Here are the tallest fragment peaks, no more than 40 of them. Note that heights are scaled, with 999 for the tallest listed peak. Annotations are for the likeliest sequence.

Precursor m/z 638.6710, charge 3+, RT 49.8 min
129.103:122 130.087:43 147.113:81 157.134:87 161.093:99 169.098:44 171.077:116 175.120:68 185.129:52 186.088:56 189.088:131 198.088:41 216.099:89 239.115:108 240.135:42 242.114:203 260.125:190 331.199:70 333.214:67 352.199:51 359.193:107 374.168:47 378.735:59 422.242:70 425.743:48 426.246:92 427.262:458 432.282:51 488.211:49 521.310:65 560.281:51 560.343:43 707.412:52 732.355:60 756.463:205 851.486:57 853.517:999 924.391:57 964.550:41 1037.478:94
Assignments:
129.103 y1-H2O
130.087 y1-NH3
147.113 y1
161.093 a2
171.077 b2-H2O
186.088 int AN
189.088 b2
198.088 int SQ-H2O
216.099 int SQ
242.114 b3-H2O
260.125 b3
331.199 a4
333.214 y3
359.193 b4
374.168 int SSQA
378.735 y7²⁺
422.242 int QPPV
427.262 y8²⁺
432.282 y4
521.310 int PPVQV
560.343 y5
732.355 b8
756.463 y7
853.517 y8
964.550 y9-NH3
Putative peptide: TSAVSSQANSQPPVQVSVK
Est. probability: 99%
Molecular formula: C80H136N24O30
Calculated monoisotopic mass: 1912.9854 Da
Error: +3.0 ppm
Matched intensity: 79%
Cleavages seen: 10 of 18
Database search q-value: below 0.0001
From protein: Cyclin-dependent kinase 12 (CDK12, Q9NYV4)
Taxon: Homo sapiens
Neutral mass: 1912.991 Da

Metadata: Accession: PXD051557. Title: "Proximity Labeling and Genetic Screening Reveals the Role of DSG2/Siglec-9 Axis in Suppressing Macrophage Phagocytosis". Derived from Homo sapiens. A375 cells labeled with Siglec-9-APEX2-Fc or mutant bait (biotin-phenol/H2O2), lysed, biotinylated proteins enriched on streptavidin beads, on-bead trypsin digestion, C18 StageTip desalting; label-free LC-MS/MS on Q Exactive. Conditions of this sample: strain: A375 melanoma cell line; material: cells; extract: streptavidin enrichment of biotinylated proteins. Protein cleavage by trypsin. Instrument = Q Exactive; fragmentation = HCD.